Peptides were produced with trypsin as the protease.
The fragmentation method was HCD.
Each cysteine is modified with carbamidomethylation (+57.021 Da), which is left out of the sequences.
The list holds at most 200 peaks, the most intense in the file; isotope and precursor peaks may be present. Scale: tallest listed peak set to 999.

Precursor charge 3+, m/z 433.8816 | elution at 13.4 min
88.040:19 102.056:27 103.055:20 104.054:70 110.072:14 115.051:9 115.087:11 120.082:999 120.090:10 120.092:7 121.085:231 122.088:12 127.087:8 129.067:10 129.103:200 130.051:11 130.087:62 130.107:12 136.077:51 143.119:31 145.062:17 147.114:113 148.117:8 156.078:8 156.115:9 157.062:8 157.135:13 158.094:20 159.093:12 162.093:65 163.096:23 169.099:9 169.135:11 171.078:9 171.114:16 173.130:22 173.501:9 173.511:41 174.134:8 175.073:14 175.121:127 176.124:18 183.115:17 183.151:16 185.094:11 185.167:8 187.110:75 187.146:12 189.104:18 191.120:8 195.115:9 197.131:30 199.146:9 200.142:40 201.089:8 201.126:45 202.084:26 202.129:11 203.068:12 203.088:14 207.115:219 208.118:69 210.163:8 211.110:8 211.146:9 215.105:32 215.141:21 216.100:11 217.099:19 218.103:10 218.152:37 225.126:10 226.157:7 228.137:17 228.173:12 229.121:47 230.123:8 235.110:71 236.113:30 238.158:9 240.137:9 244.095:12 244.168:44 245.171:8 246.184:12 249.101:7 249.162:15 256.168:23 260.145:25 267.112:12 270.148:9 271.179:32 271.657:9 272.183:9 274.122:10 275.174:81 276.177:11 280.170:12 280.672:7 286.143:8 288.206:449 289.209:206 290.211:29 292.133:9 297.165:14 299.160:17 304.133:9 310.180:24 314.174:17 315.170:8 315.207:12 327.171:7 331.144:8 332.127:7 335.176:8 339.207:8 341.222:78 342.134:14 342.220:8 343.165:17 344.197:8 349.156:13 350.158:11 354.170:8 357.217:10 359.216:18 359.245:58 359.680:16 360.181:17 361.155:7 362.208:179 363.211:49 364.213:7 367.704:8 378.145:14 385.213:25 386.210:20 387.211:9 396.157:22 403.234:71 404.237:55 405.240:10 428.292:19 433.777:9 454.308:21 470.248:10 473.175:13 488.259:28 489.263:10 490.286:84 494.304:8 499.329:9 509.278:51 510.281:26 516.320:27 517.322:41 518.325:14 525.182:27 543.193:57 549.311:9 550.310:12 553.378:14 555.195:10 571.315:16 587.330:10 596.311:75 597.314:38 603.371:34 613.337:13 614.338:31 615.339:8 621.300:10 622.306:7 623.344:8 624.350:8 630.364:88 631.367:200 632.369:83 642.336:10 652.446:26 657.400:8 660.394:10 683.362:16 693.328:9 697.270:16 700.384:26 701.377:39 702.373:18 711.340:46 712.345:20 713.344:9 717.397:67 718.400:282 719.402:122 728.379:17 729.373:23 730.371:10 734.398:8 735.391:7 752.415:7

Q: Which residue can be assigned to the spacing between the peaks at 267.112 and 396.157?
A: With a residue mass of 129.043, glutamate (E) matches the gap of 129.045.

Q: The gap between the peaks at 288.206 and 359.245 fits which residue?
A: gap=71.039; residue=alanine (A); residue mass=71.037

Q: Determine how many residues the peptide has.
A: Peptide length = 11 residues.

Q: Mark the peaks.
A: 175.121 -> y1 +R | 288.206 -> y2 +I | 359.245 -> y3 +A | 490.286 -> y4 +M | 603.371 -> y5 +L | 660.394 -> y6 +G | 267.112 -> b2 +EH | 396.157 -> b3 +E | 543.193 -> b4 +M(ox) | 697.270 -> b6 +PG | 158.094 -> y1-NH3 | 271.179 -> y2-NH3 | 342.220 -> y3-NH3 | 249.101 -> b2-H2O | 378.145 -> b3-H2O | 525.182 -> b4-H2O | 102.056 -> a1 | 104.054 -> imm(M) | 110.072 -> imm(H) | 176.124 -> y1 M+1 | 272.183 -> y2-NH3 M+1 | 289.209 -> y2 M+1 | 290.211 -> y2 M+2

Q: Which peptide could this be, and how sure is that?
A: EHEM(ox)PGLMAIR
Probability: 99%
Other candidates: none close

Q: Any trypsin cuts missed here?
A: Zero missed sites.

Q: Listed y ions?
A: y1, y2, y3, y4, y5 and y6.